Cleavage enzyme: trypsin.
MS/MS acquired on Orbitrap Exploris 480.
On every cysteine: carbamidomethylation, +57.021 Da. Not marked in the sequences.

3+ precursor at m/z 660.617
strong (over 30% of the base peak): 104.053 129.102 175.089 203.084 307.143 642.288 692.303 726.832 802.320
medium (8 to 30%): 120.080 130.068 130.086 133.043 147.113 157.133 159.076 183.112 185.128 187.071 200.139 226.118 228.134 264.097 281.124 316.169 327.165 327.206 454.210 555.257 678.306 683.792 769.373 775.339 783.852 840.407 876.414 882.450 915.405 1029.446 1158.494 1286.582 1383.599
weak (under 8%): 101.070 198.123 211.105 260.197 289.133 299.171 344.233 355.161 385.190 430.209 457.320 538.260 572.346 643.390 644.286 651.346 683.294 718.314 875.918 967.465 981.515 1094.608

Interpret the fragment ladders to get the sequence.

The precursor appears at m/z 660.617 with charge 3+; its neutral mass is 1978.829 Da.

y series (read from the C-terminus; start 19.018, water plus a proton):
y1 147.113: +128.095 = K
y2 307.143: +160.030 = C(+57.02)
y3 454.210: +147.067 = F
y4 555.257: +101.047 = T
y5 642.288: +87.031 = S
y6 802.320: +160.032 = C(+57.02)
y7 915.405: +113.085 = L/I
y8 1029.446: +114.041 = N
y9 1158.494: +129.048 = E
y10 1286.582: +128.088 = K
Whole peptide (MH+) minus the last y ion: 693.25 = a gap that this step does not resolve

The b ladder begins at 1.007 (a proton) and is read from the N-terminus:
b2 203.084: +202.077 = a gap (could be A + M, or D + S, or T + T, in either order)
b3 316.169: +113.085 = L/I
b4 430.209: +114.040 = N

Across the two ladders, b 430.209 to the complement of y 1286.582: 264.05 = a gap that this step does not resolve

Result: (202.077 Da)LN(264.05 Da)KENLCSTFCK, incomplete where a mass is shown. L = Leu or Ile.

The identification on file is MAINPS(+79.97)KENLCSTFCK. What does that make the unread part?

Gap 202.077 -> MA (202.078)
Gap 264.05 -> PS(+79.97) (264.051)
Whole peptide: calculated 1978.835 Da, measured 1978.829.

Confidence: high, 99%
Peak identities: 203.08 = b2, 175.09 = a2, 104.05 = Imm-M, 802.32 = y6, 129.10 = y1-H2O, 307.14 = y2, 642.29 = y5, 726.83 = y12-H3PO4^2+, 228.13 = int. IN, 678.31 = y11-H3PO4^2+, 147.11 = y1, 1029.45 = y8, 133.04 = Imm-C(cam), 783.85 = y13-H3PO4^2+, 1158.49 = y9, 316.17 = b3, 454.21 = y3, 157.13 = int. AI-CO, 555.26 = y4, 915.41 = y7, 120.08 = Imm-F, 200.14 = int. IN-CO, 1286.58 = y10, 130.09 = y1-NH3, 185.13 = int. AI, 876.41 = y15-H3PO4^2+ iso1, 430.21 = b4, 299.17 = int. AIN, 967.47 = b9-H3PO4, 875.92 = y15-H3PO4^2+, 289.13 = y2-H2O